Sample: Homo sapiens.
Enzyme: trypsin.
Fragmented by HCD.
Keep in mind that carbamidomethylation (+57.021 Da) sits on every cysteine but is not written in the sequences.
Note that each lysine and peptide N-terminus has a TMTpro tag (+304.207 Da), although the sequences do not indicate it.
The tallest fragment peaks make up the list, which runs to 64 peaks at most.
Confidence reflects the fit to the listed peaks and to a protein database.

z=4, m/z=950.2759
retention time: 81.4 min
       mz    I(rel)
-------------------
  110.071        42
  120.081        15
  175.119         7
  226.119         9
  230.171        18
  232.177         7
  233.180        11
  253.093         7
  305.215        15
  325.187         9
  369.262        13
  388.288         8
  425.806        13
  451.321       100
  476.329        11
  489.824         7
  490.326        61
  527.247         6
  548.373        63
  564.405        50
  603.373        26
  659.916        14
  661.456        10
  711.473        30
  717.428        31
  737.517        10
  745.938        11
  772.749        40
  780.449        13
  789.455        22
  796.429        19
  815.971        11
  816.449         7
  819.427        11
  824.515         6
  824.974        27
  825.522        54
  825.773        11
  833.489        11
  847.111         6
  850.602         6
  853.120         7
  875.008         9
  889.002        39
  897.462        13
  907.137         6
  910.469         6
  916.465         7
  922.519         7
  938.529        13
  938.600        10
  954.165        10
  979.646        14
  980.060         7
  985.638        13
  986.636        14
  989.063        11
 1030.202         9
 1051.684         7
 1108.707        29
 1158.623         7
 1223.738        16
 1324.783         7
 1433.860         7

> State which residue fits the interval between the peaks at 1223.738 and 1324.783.
Taking the difference yields 101.045, in agreement with threonine (T), residue mass 101.048.

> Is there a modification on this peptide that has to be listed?
Yes. Present: deamidation on N20.

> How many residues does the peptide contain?
Residue count: 27.

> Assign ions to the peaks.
{"110.07": "Imm-H", "120.08": "Imm-F", "253.09": "internal HD", "305.22": "tag ion", "369.26": "b1²⁺", "425.81": "b2²⁺", "451.32": "y1", "490.33": "b3²⁺", "564.41": "y2", "603.37": "b5²⁺", "659.92": "b6²⁺", "711.47": "y3", "717.43": "b7²⁺", "737.52": "b1", "745.94": "b8²⁺", "772.75": "b16³⁺", "780.45": "b9-H2O²⁺", "789.46": "b9²⁺", "796.43": "b17³⁺", "815.97": "b10-H2O²⁺", "824.97": "b10²⁺", "825.52": "y4", "850.60": "b2", "889.00": "b11²⁺", "897.46": "b20³⁺", "916.47": "b21³⁺", "938.60": "y5", "954.17": "b22³⁺", "979.65": "b3", "980.06": "b13-H2O²⁺", "989.06": "b13²⁺", "1051.68": "y6", "1108.71": "y7", "1158.62": "b16²⁺", "1223.74": "y8", "1324.78": "y9", "1433.86": "b7"}

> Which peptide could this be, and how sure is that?
KIEPELDGSAQVTSHDASTN[Deamidated]GLINFIK
Reliability: 99%

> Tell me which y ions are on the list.
y1, y2, y3, y4, y5, y6, y7, y8 and y9.

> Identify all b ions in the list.
b1, b2, b3, b5, b6, b7, b8, b9, b10, b11, b13, b16, b17, b20, b21 and b22.

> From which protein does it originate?
Glucose-6-phosphate isomerase (GPI, P06744), residues 524 to 550.

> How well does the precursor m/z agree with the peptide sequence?
The theoretical value, m/z 950.2740, yields a relative error of +2.0 ppm.